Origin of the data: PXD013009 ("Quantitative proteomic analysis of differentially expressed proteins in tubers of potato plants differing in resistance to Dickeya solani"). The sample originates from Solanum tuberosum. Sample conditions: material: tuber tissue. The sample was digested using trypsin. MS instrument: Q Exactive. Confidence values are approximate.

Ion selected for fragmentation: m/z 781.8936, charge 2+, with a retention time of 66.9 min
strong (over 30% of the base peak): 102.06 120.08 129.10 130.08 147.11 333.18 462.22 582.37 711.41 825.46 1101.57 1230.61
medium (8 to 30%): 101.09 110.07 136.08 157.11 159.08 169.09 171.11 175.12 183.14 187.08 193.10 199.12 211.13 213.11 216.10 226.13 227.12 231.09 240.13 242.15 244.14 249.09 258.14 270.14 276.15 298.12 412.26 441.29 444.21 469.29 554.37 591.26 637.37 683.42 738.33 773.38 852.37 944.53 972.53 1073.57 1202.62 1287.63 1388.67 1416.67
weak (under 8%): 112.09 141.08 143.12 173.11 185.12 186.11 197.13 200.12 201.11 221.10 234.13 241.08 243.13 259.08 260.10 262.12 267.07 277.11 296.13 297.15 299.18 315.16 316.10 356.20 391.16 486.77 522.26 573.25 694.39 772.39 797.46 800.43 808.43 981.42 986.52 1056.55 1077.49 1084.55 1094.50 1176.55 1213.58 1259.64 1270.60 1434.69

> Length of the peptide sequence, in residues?
A total of 14 residues.

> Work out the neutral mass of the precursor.
Taking the proton mass 1.00728 off the m/z and then multiplying by 2 gives 1561.773 Da.

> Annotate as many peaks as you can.
102.06,immonium E
112.09,immonium R-17
120.08,immonium F
129.10,y1-18
143.12,GI-28 internal
147.11,y1
171.11,GI internal
242.15,AGI internal
258.14,y2-18
276.15,y2
315.16,y3-18
333.18,y3
356.20,b4
391.16,ENF internal
441.29,a5
444.21,y4-18
462.22,y4
469.29,b5
486.77,b9(2+)
573.25,y5-18
582.37,b6
591.26,y5
683.42,a7
694.39,b7-17
711.41,b7
738.33,y6
773.38,precursor-17(2+)
797.46,a8
808.43,b8-17
825.46,b8
852.37,y7
944.53,a9
972.53,b9
981.42,y8
1073.57,a10
1084.55,b10-17
1094.50,y9
1101.57,b10
1202.62,a11
1213.58,b11-17
1230.61,b11
1259.64,a12
1270.60,b12-17
1287.63,b12
1388.67,y13-18
1416.67,b13

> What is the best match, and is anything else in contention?
RAAGILENFEEGEK
Chance of being right: 0.99

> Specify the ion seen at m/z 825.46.
m/z: 825.46 | Ion: b8 | Description: the first 8 residues (RAAGILEN), charge 1+

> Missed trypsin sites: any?
Cleavage was missed after R1, for a total of 1.

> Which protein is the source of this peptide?
B12D protein (KY290_018672, A0ABQ7VEW5), residues 46 to 59.

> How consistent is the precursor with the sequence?
Error in ppm: -0.6 (calculated m/z 781.8941).